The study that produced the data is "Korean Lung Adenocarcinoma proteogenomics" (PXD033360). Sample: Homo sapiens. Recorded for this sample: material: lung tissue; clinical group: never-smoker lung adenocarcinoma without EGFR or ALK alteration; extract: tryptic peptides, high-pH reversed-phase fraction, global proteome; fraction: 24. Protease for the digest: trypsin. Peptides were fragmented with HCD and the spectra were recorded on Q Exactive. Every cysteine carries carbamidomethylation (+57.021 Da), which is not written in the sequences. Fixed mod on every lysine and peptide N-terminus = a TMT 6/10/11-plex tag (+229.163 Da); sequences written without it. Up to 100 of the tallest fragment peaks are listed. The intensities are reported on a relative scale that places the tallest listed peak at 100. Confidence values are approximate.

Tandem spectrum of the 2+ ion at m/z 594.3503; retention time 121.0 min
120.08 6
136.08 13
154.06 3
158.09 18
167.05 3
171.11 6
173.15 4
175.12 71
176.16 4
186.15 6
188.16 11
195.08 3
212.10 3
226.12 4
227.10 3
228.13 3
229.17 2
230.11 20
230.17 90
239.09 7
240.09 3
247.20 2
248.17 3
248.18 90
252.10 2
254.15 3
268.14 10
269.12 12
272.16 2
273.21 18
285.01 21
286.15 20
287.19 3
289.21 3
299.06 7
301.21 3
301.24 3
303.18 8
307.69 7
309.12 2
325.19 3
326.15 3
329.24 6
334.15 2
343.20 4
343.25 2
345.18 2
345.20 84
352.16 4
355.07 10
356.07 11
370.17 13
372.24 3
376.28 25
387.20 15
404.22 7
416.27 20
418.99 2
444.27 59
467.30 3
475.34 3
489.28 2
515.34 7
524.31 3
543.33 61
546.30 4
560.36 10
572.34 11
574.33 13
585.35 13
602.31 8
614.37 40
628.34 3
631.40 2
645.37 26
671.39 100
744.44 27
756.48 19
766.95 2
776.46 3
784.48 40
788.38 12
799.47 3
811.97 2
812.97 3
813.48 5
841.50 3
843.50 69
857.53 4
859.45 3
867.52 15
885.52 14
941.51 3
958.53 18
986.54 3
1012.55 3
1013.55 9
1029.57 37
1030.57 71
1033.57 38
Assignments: y1-NH3 at 158.09, int(VA) at 171.11, y1 at 175.12, int(TQ-H2O) at 212.10, int(VAG) at 228.13, int(TQ) at 230.11, intact tag at 230.17, int(GLT-H2O) at 254.15, int(GLT) at 272.16, y2-NH3 at 286.15, y2 at 303.18, int(LTQ-H2O) at 325.19, int(LTQ) at 343.20, b1 at 345.20, y3-NH3 at 387.20, y3 at 404.22, a2 at 416.27, b2 at 444.27, a3 at 515.34, b3 at 543.33, y5 at 574.33, precursor-H2O^2+ at 585.35, b4 at 614.37, y6-NH3 at 628.34, y6 at 645.37, b5 at 671.39, y7 at 744.44, a6 at 756.48, b6 at 784.48, y8 at 843.50, a7 at 857.53, b7-H2O at 867.52, b7 at 885.52
Candidate sequences:
1) DVVAGLTQR - secure, 99%
Formula: C48[13C]4H91N14[15N]O16
Monoisotopic mass: 1186.6873 Da
Precursor mass error: -1.0 ppm
Matched intensity: 59%
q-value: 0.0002
Taxon: Homo sapiens
Precursor neutral mass: 1186.686 Da
Order not shown by the fragments: none